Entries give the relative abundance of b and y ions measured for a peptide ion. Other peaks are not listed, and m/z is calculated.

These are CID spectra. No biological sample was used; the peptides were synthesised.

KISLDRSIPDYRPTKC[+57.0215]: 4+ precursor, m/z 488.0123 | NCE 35
m/z 154.075 (1) "y2(2+)"
m/z 165.113 (1) "b3(2+)"
m/z 179.048 (3) "y1"
m/z 221.120 (1) "y5(3+)"
m/z 238.482 (1) "b6(3+)"
m/z 242.186 (1) "b2"
m/z 253.126 (1) "y4(2+)"
m/z 267.492 (1) "b7(3+)"
m/z 275.474 (1) "y6(3+)"
m/z 279.168 (1) "b5(2+)"
m/z 305.187 (1) "b8(3+)"
m/z 307.143 (1) "y2"
m/z 313.817 (1) "y7(3+)"
m/z 329.218 (1) "b3"
m/z 331.176 (1) "y5(2+)"
m/z 346.168 (1) "y8(3+)"
m/z 357.219 (1) "b6(2+)"
m/z 408.191 (1) "y3"
m/z 412.873 (100) "y10(3+)"
m/z 430.235 (1) "b11(3+)"
m/z 442.302 (1) "b4"
m/z 457.277 (4) "b8(2+)"
m/z 464.907 (1) "y11(3+)"
m/z 470.221 (1) "y7(2+)"
m/z 503.249 (1) "y12(3+)"
m/z 505.244 (1) "y4"
m/z 540.944 (1) "y13(3+)"
m/z 548.302 (1) "b14(3+)"
m/z 557.329 (1) "b5"
m/z 569.954 (7) "y14(3+)"
m/z 575.290 (1) "y9(2+)"
m/z 591.000 (5) "b15(3+)"
m/z 618.806 (1) "y10(2+)"
m/z 644.848 (1) "b11(2+)"
m/z 661.345 (1) "y5"
m/z 713.430 (1) "b6"
m/z 722.899 (1) "b12(2+)"
m/z 754.370 (1) "y12(2+)"
m/z 771.425 (1) "b13(2+)"
m/z 800.462 (1) "b7"
m/z 810.912 (1) "y13(2+)"
m/z 821.949 (1) "b14(2+)"
m/z 824.408 (1) "y6"
m/z 854.428 (1) "y14(2+)"
m/z 913.547 (1) "b8"
m/z 939.435 (1) "y7"
m/z 1010.599 (1) "b9"
m/z 1036.488 (1) "y8"
m/z 1125.626 (1) "b10"

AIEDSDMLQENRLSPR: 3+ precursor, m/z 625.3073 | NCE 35
m/z 180.106 (1) "y3(2+)"
m/z 185.128 (2) "b2"
m/z 272.172 (1) "y2"
m/z 314.171 (1) "b3"
m/z 359.204 (1) "y3"
m/z 371.720 (1) "y6(2+)"
m/z 429.198 (1) "b4"
m/z 436.241 (2) "y7(2+)"
m/z 472.288 (1) "y4"
m/z 500.270 (4) "y8(2+)"
m/z 516.230 (1) "b5"
m/z 556.812 (3) "y9(2+)"
m/z 631.257 (1) "b6"
m/z 679.846 (2) "y11(2+)"
m/z 701.817 (1) "b12(2+)"
m/z 723.362 (6) "y12(2+)"
m/z 742.432 (1) "y6"
m/z 758.359 (1) "b13(2+)"
m/z 762.297 (1) "b7"
m/z 780.875 (20) "y13(2+)"
m/z 801.875 (1) "b14(2+)"
m/z 845.397 (100) "y14(2+)"
m/z 850.401 (1) "b15(2+)"
m/z 871.474 (1) "y7"
m/z 875.382 (1) "b8"
m/z 901.939 (1) "y15(2+)"
m/z 999.533 (1) "y8"
m/z 1003.440 (1) "b9"
m/z 1132.483 (1) "b10"
m/z 1246.526 (1) "b11"

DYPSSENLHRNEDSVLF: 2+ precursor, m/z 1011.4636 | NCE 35
m/z 376.150 (1) "b3"
m/z 378.239 (1) "y3"
m/z 463.182 (1) "b4"
m/z 465.271 (1) "y4"
m/z 522.225 (1) "b9(2+)"
m/z 550.214 (1) "b5"
m/z 580.298 (1) "y5"
m/z 600.276 (1) "b10(2+)"
m/z 615.317 (1) "y10(2+)"
m/z 657.297 (1) "b11(2+)"
m/z 679.257 (1) "b6"
m/z 709.340 (1) "y6"
m/z 721.818 (8) "b12(2+)"
m/z 736.860 (1) "y12(2+)"
m/z 779.332 (26) "b13(2+)"
m/z 780.376 (4) "y13(2+)"
m/z 793.300 (1) "b7"
m/z 822.848 (21) "b14(2+)"
m/z 823.383 (21) "y7"
m/z 823.892 (3) "y14(2+)"
m/z 872.382 (98) "b15(2+)"
m/z 872.418 (98) "y15(2+)"
m/z 906.384 (5) "b8"
m/z 928.924 (100) "b16(2+)"
m/z 953.950 (66) "y16(2+)"
m/z 979.484 (15) "y8"
m/z 1043.443 (10) "b9"
m/z 1116.543 (13) "y9"
m/z 1199.544 (8) "b10"
m/z 1229.627 (4) "y10"
m/z 1313.587 (2) "b11"
m/z 1343.670 (5) "y11"
m/z 1442.630 (4) "b12"
m/z 1472.713 (1) "y12"
m/z 1557.656 (5) "b13"
m/z 1559.745 (2) "y13"
m/z 1644.688 (1) "b14"
m/z 1646.777 (2) "y14"
m/z 1743.757 (2) "b15"
m/z 1743.830 (2) "y15"

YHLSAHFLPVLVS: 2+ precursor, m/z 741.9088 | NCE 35
m/z 301.130 (1) "b2"
m/z 318.202 (1) "y3"
m/z 414.214 (1) "b3"
m/z 417.271 (1) "y4"
m/z 428.709 (1) "b7(2+)"
m/z 456.271 (1) "y8(2+)"
m/z 485.251 (1) "b8(2+)"
m/z 501.246 (1) "b4"
m/z 514.324 (8) "y5"
m/z 533.777 (1) "b9(2+)"
m/z 535.306 (1) "y10(2+)"
m/z 572.283 (1) "b5"
m/z 583.311 (8) "b10(2+)"
m/z 627.408 (2) "y6"
m/z 639.853 (44) "b11(2+)"
m/z 660.377 (1) "y12(2+)"
m/z 689.388 (100) "b12(2+)"
m/z 709.342 (1) "b6"
m/z 774.476 (1) "y7"
m/z 856.410 (1) "b7"
m/z 911.535 (1) "y8"
m/z 969.494 (15) "b8"
m/z 982.572 (1) "y9"
m/z 1066.547 (1) "b9"
m/z 1069.604 (1) "y10"
m/z 1165.615 (4) "b10"
m/z 1182.688 (2) "y11"
m/z 1278.699 (3) "b11"
m/z 1377.768 (1) "b12"

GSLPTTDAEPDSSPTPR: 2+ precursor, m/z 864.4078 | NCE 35
m/z 258.145 (1) "b3"
m/z 272.172 (2) "y2"
m/z 355.198 (1) "b4"
m/z 373.219 (1) "y3"
m/z 456.245 (1) "b5"
m/z 470.272 (10) "y4"
m/z 493.233 (1) "y9(2+)"
m/z 557.293 (12) "b6"
m/z 557.304 (12) "y5"
m/z 586.265 (1) "y11(2+)"
m/z 644.336 (10) "y6"
m/z 672.320 (4) "b7"
m/z 687.313 (1) "y13(2+)"
m/z 735.839 (100) "y14(2+)"
m/z 743.357 (4) "b8"
m/z 759.363 (4) "y7"
m/z 792.381 (12) "y15(2+)"
m/z 835.897 (9) "y16(2+)"
m/z 856.416 (46) "y8"
m/z 872.400 (1) "b9"
m/z 969.452 (5) "b10"
m/z 985.458 (12) "y9"
m/z 1056.496 (11) "y10"
m/z 1084.479 (7) "b11"
m/z 1171.511 (15) "b12"
m/z 1171.523 (15) "y11"
m/z 1258.543 (6) "b13"
m/z 1272.570 (5) "y12"
m/z 1355.596 (1) "b14"
m/z 1373.618 (2) "y13"
m/z 1456.644 (3) "b15"
m/z 1470.671 (5) "y14"
m/z 1553.697 (1) "b16"

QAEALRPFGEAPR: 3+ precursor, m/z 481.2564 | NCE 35
m/z 136.589 (1) "y2(2+)"
m/z 172.108 (1) "y3(2+)"
m/z 175.119 (1) "y1"
m/z 200.103 (3) "b2"
m/z 236.629 (1) "y4(2+)"
m/z 265.140 (1) "y5(2+)"
m/z 272.172 (3) "y2"
m/z 329.146 (2) "b3"
m/z 335.188 (2) "b6(2+)"
m/z 343.209 (7) "y3"
m/z 387.201 (23) "y7(2+)"
m/z 400.183 (1) "b4"
m/z 457.248 (1) "b8(2+)"
m/z 465.251 (100) "y8(2+)"
m/z 472.251 (6) "y4"
m/z 485.759 (1) "b9(2+)"
m/z 513.267 (1) "b5"
m/z 521.793 (62) "y9(2+)"
m/z 529.273 (6) "y5"
m/z 550.280 (1) "b10(2+)"
m/z 557.312 (46) "y10(2+)"
m/z 585.799 (1) "b11(2+)"
m/z 621.833 (47) "y11(2+)"
m/z 634.325 (2) "b12(2+)"
m/z 657.352 (4) "y12(2+)"
m/z 669.368 (1) "b6"
m/z 676.341 (1) "y6"
m/z 766.421 (1) "b7"
m/z 773.394 (7) "y7"
m/z 913.489 (1) "b8"

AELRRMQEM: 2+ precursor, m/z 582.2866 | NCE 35
m/z 201.087 (1) "b2"
m/z 279.101 (2) "y2"
m/z 313.690 (2) "b5(2+)"
m/z 314.171 (2) "b3"
m/z 347.654 (1) "y5(2+)"
m/z 379.211 (1) "b6(2+)"
m/z 425.705 (2) "y6(2+)"
m/z 443.240 (5) "b7(2+)"
m/z 470.272 (3) "b4"
m/z 482.247 (100) "y7(2+)"
m/z 507.761 (21) "b8(2+)"
m/z 538.200 (2) "y4"
m/z 546.768 (1) "y8(2+)"
m/z 626.373 (2) "b5"
m/z 694.301 (3) "y5"
m/z 757.414 (4) "b6"
m/z 850.402 (1) "y6"
m/z 885.472 (1) "b7"
m/z 963.486 (2) "y7"
m/z 1014.515 (2) "b8"